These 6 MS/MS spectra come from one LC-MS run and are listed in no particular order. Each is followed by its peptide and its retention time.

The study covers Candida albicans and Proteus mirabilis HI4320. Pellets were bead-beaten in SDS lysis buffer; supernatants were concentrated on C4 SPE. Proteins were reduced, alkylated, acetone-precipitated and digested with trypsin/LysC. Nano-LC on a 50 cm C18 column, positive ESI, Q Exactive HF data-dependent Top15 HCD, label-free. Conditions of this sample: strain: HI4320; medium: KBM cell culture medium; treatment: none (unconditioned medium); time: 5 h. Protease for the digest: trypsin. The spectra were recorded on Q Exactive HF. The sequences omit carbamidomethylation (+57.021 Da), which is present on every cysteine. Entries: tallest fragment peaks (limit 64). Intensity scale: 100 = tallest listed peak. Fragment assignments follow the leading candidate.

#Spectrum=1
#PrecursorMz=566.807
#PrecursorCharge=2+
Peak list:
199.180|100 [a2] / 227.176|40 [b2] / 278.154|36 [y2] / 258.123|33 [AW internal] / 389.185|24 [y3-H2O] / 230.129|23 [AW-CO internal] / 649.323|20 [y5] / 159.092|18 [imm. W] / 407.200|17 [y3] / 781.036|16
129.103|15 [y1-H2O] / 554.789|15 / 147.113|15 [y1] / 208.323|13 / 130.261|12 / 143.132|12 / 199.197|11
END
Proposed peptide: LLAWLEEMK
Confidence: 0.99
Competing matches: none in contention
Eluted at 137.1 min

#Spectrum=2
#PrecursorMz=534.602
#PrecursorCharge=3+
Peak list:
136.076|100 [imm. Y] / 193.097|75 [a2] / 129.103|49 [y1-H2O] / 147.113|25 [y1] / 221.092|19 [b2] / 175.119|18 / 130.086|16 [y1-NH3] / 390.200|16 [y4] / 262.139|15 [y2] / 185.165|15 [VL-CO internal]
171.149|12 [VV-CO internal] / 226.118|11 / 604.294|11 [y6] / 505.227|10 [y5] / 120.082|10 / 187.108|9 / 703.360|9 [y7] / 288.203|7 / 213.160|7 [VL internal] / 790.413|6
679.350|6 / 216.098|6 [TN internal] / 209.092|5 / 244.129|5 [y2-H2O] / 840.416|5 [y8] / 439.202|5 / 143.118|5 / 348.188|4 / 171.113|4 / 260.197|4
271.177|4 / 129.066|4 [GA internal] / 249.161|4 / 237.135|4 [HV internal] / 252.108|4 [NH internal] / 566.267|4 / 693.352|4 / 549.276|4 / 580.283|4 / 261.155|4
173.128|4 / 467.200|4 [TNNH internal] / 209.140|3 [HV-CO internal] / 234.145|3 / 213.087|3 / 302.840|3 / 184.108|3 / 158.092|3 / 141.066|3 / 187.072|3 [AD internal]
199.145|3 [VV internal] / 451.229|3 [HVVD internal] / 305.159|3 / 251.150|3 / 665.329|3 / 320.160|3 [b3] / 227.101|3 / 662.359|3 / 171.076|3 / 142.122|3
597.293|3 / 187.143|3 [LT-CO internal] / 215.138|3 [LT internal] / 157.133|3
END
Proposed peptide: GYVLTNNHVVDGADK
Confidence: 0.99
Competing matches: none in contention
Eluted at 37.1 min

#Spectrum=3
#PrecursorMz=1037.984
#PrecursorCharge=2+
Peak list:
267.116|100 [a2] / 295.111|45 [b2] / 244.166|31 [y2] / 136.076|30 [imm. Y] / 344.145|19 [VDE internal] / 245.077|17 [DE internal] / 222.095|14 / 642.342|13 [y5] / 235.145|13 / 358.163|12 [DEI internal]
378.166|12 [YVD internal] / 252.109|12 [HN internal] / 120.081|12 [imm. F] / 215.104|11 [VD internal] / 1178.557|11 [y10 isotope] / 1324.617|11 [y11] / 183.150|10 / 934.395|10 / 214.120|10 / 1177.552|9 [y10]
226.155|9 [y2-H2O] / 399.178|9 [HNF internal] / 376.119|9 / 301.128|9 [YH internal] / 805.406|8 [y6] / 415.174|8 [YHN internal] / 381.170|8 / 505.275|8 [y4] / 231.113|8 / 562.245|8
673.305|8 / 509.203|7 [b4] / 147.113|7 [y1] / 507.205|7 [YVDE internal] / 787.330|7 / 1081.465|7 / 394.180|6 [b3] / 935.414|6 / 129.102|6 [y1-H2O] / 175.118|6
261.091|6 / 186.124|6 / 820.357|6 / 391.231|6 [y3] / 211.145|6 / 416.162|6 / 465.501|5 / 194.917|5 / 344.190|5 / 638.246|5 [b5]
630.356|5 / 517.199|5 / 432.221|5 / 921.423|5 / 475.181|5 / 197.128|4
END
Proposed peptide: MYVDEIFSGLDYHNFPK
Confidence: 0.99
Competing matches: none in contention
Eluted at 151.4 min

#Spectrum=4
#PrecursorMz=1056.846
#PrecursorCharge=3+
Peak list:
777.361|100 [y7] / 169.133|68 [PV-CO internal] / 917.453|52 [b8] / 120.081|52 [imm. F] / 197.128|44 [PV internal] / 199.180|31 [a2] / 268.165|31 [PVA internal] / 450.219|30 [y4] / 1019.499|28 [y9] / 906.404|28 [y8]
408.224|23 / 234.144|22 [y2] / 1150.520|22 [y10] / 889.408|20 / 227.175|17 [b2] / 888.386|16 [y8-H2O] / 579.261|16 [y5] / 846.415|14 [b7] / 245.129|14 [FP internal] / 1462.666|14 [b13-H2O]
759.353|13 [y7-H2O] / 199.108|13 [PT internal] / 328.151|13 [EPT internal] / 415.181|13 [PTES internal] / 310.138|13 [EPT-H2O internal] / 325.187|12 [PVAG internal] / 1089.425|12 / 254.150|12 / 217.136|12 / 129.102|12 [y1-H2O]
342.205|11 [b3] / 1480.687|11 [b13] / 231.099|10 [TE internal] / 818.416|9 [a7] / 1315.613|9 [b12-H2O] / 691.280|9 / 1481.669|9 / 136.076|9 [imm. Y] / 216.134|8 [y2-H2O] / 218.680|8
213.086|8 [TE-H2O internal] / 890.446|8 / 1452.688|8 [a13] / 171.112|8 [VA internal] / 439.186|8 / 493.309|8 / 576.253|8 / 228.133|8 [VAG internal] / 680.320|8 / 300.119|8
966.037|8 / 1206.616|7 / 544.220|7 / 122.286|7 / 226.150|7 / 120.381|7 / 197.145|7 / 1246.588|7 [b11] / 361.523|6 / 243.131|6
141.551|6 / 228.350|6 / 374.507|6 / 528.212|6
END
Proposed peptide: LIDYGFHAPTMSFPVAGTLMIEPTESESK
Confidence: 0.99
Competing matches: none in contention
Eluted at 161.0 min

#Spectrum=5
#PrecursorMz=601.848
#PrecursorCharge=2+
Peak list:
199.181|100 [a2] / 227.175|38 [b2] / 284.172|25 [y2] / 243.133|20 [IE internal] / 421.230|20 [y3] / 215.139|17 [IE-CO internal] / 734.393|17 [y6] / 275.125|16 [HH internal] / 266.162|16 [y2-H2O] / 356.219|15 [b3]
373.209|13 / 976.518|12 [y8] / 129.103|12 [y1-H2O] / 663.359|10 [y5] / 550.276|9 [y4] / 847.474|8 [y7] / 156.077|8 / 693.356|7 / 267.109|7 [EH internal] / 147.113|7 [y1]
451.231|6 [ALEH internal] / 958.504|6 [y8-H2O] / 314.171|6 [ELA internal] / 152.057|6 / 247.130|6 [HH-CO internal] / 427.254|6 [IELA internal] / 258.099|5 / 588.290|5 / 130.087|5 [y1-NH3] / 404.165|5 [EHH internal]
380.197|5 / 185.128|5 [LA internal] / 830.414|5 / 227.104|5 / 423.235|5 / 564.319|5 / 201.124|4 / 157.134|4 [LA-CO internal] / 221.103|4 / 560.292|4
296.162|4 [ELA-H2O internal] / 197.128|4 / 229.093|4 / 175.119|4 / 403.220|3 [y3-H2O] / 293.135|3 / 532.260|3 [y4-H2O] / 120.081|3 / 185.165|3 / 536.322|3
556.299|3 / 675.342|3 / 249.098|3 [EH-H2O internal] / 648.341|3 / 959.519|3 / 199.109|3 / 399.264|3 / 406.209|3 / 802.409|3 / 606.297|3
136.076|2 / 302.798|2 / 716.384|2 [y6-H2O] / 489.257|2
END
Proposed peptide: LIELALEHHK
Confidence: 0.99
Competing matches: none in contention
Eluted at 41.2 min

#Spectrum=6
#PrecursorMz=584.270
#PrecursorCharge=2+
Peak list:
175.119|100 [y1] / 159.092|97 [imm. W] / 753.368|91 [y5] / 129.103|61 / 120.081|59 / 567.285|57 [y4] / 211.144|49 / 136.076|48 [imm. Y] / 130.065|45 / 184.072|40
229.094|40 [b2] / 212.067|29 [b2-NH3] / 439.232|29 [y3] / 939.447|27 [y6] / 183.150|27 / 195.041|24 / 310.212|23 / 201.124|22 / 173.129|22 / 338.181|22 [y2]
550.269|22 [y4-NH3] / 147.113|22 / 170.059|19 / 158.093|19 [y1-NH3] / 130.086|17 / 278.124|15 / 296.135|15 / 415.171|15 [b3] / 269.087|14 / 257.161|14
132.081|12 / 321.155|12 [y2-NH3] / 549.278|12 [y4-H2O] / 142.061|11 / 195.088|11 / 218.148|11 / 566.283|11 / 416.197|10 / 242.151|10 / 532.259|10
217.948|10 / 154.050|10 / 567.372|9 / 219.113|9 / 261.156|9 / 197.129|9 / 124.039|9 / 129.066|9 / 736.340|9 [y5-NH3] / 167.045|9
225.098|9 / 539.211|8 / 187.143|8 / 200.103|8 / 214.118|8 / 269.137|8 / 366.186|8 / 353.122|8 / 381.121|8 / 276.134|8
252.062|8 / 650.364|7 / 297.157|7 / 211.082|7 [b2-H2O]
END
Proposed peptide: NNWWQTYR
Confidence: 0.99
Competing matches: none in contention
Eluted at 71.8 min